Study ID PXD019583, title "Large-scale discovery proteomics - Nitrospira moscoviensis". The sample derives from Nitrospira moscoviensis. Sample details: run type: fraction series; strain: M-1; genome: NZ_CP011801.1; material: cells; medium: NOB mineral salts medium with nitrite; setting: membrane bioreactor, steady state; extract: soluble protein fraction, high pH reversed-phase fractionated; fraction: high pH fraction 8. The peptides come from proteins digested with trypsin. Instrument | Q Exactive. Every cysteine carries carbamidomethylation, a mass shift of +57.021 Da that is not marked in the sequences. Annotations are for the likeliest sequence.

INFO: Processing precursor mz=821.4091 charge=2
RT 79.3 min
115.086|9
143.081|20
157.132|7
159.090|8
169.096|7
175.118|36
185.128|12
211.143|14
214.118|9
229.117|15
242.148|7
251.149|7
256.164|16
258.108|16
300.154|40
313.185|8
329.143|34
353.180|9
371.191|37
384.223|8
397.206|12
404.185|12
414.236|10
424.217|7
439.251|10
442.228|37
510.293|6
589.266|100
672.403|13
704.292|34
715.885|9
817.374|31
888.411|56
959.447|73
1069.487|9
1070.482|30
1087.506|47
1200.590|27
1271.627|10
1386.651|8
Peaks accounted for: 175.118 y1, 404.185 y4, 589.266 y6, 704.292 y7, 817.374 y8, 888.411 y9, 959.447 y10, 1087.506 y11, 1200.590 y12, 1271.627 y13, 1386.651 y14, 143.081 b2, 256.164 b3, 371.191 b4, 442.228 b5, 1069.487 y11-H2O, 1070.482 y11-NH3, 353.180 b4-H2O, 424.217 b5-H2O, 115.086 a2, 414.236 a5, 157.132 int(AL-CO), 185.128 int(AL), 229.117 int(LD), 242.148 int(LQ), 300.154 int(ALD), 313.185 int(ALQ), 384.223 int(ALQA)
Possible sequences:
1) AALDALQAALDGQGGDR | 99%
Theoretical neutral mass: 1640.8118 Da; Matched intensity: 83%; Organism: Nitrospira moscoviensis; Observed mass: 1640.804 Da